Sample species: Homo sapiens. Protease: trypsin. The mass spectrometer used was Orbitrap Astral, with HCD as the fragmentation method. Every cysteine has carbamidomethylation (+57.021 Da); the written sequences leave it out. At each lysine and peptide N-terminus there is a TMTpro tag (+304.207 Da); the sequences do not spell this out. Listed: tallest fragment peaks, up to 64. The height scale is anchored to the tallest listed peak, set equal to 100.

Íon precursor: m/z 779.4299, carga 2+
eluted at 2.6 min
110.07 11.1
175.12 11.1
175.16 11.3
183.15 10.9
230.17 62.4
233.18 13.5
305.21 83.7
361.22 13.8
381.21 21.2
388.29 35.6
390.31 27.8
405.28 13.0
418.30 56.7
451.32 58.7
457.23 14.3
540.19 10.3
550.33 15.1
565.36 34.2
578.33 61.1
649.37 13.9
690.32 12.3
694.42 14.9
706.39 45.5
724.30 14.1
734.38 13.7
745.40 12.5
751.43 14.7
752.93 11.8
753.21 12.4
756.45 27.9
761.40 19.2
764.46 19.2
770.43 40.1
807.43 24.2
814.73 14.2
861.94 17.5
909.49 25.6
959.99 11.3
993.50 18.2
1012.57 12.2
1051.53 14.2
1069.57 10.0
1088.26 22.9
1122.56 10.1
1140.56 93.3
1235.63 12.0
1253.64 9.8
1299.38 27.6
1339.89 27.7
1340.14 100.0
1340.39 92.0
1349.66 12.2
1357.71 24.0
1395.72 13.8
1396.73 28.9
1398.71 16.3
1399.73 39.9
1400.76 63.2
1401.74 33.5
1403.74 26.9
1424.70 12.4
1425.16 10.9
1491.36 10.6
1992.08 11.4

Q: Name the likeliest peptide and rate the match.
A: LCAGTGENK, very strong

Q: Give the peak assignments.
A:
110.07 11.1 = ?
175.12 11.1 = ?
175.16 11.3 = ?
183.15 10.9 = ?
230.17 62.4 = ?
233.18 13.5 = ?
305.21 83.7 = intact tag
361.22 13.8 = ?
381.21 21.2 = ?
388.29 35.6 = ?
390.31 27.8 = a(1)
405.28 13.0 = ?
418.30 56.7 = b(1)
451.32 58.7 = y(1)
457.23 14.3 = ?
540.19 10.3 = ?
550.33 15.1 = a(2)
565.36 34.2 = y(2)
578.33 61.1 = b(2)
649.37 13.9 = b(3)
690.32 12.3 = ?
694.42 14.9 = y(3)
706.39 45.5 = b(4)
724.30 14.1 = ?
734.38 13.7 = ?
745.40 12.5 = ?
751.43 14.7 = y(4)
752.93 11.8 = ?
753.21 12.4 = ?
756.45 27.9 = ?
761.40 19.2 = ?
764.46 19.2 = ?
770.43 40.1 = p-H2O++
807.43 24.2 = b(5)
814.73 14.2 = ?
861.94 17.5 = ?
909.49 25.6 = y(6)
959.99 11.3 = ?
993.50 18.2 = b(7)
1012.57 12.2 = ?
1051.53 14.2 = ?
1069.57 10.0 = ?
1088.26 22.9 = ?
1122.56 10.1 = y(8)-H2O
1140.56 93.3 = y(8)
1235.63 12.0 = ?
1253.64 9.8 = ?
1299.38 27.6 = ?
1339.89 27.7 = ?
1340.14 100.0 = ?
1340.39 92.0 = ?
1349.66 12.2 = ?
1357.71 24.0 = ?
1395.72 13.8 = ?
1396.73 28.9 = ?
1398.71 16.3 = ?
1399.73 39.9 = ?
1400.76 63.2 = ?
1401.74 33.5 = ?
1403.74 26.9 = ?
1424.70 12.4 = ?
1425.16 10.9 = ?
1491.36 10.6 = ?
1992.08 11.4 = ?

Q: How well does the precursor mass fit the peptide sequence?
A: Error in ppm: -1.6 (calculated m/z 779.4312).

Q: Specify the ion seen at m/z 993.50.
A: The signal at m/z 993.50 is annotated b(7): the first 7 residues (LCAGTGE), charge 1+.